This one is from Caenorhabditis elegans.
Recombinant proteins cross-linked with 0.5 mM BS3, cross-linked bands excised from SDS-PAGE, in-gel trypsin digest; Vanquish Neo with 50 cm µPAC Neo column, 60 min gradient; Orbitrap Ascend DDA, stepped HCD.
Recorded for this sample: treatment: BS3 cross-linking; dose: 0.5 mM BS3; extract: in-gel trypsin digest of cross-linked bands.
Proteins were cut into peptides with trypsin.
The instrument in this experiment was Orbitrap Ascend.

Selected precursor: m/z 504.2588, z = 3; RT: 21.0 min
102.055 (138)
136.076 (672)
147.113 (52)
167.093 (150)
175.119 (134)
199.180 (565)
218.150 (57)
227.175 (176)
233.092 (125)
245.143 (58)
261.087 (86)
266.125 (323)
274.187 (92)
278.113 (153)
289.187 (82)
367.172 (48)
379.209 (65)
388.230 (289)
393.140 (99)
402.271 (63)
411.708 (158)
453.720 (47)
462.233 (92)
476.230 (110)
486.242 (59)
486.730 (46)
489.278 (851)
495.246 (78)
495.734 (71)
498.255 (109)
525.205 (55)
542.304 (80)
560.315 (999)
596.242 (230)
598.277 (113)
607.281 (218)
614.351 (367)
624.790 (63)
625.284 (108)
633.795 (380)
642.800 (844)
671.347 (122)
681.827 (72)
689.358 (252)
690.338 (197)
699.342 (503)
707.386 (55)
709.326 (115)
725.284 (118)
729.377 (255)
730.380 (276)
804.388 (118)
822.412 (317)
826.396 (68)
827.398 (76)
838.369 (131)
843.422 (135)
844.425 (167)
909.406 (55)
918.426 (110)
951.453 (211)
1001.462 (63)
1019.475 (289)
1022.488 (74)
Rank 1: LLAH(cam)TNDEATNVR (fairly high, 90%)
Modified residues: carbamidomethylation on H4
Calculated monoisotopic mass: 1509.7536 Da
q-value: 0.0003
Taxon: Caenorhabditis elegans
Neutral mass: 1509.755 Da
Marked peaks:
imm E 102.06
y1+ 175.12
a2+ 199.18
b2+ 227.18
y4++ 245.14
int. AH(cam) 266.13
y2+ 274.19
int. AH(cam)T 367.17
int. LAH(cam) 379.21
y3+ 388.23
b7++ 411.71
b8++ 476.23
y4+ 489.28
p-H2O+++ 498.26
int. H(cam)TND 525.21
y5-H2O+ 542.30
y5+ 560.32
y10-H2O++ 598.28
y10++ 607.28
y11-H2O++ 633.80
y11++ 642.80
y6-H2O+ 671.35
y6+ 689.36
y12-H2O++ 690.34
y12++ 699.34
b6+ 707.39
y7+ 804.39
b7+ 822.41
y8+ 918.43
b8+ 951.45
y9-H2O+ 1001.46
y9+ 1019.48
b9+ 1022.49